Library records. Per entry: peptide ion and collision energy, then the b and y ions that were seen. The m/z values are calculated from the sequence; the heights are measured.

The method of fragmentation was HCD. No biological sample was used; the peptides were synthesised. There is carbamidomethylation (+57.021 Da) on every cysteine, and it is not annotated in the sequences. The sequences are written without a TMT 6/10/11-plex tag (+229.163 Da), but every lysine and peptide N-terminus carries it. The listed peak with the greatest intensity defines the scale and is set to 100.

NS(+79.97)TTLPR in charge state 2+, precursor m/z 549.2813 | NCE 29
175.119  18 [y1]
272.172  100 [y2]
344.213  11 [b1]
385.256  27 [y3]
486.303  14 [y4]
511.211  16 [b2]
587.351  39 [y5]
713.307  6 [b4]
754.349  3 [y6]
826.391  14 [b5]
923.444  2 [b6]

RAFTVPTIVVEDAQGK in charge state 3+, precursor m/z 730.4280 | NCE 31
281.182  2 [y3++]
376.276  39 [y1]
402.750  5 [b5++]
433.297  58 [y2]
451.276  3 [b6++]
501.800  28 [b7++]
558.342  71 [b8++]
561.356  38 [y3]
604.377  2 [b3]
607.877  100 [b9++]
632.393  38 [y4]
657.411  42 [b10++]
693.396  4 [y11++]
705.424  2 [b4]
721.932  44 [b11++]
747.420  45 [y5]
779.446  59 [b12++]
804.493  18 [b5]
814.964  18 [b13++]
876.462  51 [y6]
878.993  16 [b14++]
907.504  5 [b15++]
975.531  37 [y7]
1002.593  13 [b7]
1074.599  17 [y8]
1115.677  16 [b8]
1214.746  15 [b9]
1313.814  7 [b10]
1385.784  3 [y11]